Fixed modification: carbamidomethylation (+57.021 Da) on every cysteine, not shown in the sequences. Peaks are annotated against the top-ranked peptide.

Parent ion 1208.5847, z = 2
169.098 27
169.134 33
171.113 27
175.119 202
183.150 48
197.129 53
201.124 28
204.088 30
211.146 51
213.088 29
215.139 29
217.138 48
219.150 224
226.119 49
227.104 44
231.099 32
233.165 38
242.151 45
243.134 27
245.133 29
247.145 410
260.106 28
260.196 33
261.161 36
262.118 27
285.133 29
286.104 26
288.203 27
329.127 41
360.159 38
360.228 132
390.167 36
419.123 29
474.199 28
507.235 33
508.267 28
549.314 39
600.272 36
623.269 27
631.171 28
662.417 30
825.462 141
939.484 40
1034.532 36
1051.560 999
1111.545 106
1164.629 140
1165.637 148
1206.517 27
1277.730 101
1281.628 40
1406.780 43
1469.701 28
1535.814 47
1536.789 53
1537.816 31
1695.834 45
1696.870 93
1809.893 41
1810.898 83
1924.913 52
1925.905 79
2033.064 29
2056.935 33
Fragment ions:
y1+ +R	175.119
y2+ +I	288.203
y4+ +NF	549.314
y6+ +YL	825.462
y8+ +PE	1051.560
y9+ +I	1164.629
y10+ +L	1277.730
y11+ +E	1406.780
y12+ +E	1535.814
y13+ +C	1695.834
y15+ +DN[+0.9840]	1925.905
y16+ +M	2056.935
b2+ +VF	247.145
b3+ +I	360.228
y8-NH3+	1034.532
a2+	219.150
internal-IP-CO	183.150
internal-IP	211.146
internal-EL-CO	215.139
internal-IM-CO	217.138
internal-PE	227.104
internal-FI-CO	233.165
internal-EL	243.134
internal-IM	245.133
internal-FI	261.161
internal-NF	262.118
internal-IMD	360.159
internal-PEY	390.167
internal-CEE	419.123
y9+ isotope	1165.637
Rank 1: VFIMDN[+0.9840]CEELIPEYLNFIR
Conf.: 60%
Competing matches: VFIMDNCEELIPEYLNFIR as its M+1 isotope (30%)
Protein match: Heat shock protein 90 alpha family class A member 1 (HSP90AA1, A0ABI7XXT9) | Taxon: Felis catus | Neutral mass: 2415.155 Da

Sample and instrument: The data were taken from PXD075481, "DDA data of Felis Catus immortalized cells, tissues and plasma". The sample was taken from Felis catus. Recorded for this sample: material: brain tissue; health: healthy. The protease used was trypsin. Instrument and fragmentation method: Q Exactive HF, HCD.